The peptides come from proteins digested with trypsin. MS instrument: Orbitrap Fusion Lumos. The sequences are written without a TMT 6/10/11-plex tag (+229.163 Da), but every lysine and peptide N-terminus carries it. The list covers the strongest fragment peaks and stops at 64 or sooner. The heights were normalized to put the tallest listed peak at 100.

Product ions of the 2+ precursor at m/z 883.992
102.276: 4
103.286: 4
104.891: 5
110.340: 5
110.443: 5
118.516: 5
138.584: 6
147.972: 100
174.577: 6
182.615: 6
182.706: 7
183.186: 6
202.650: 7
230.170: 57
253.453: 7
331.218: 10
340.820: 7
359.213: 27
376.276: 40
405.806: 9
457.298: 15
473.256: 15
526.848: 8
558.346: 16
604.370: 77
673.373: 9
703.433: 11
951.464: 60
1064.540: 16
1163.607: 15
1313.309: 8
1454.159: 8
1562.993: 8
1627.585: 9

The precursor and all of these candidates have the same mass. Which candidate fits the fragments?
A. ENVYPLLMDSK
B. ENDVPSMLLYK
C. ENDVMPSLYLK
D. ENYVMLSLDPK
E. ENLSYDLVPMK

Final answer: E, ENLSYDLVPMK. Series b and y, matched ions: 3 for A, 3 for B, 3 for C, 3 for D and 9 for E.

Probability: 0.99
Labelled peaks:
ion	m/z
tag ion	230.170
a1	331.218
b1	359.213
y1	376.276
b2	473.256
a3	558.346
y3	604.370
b4	673.373
y4	703.433
b6	951.464
b7	1064.540
b8	1163.607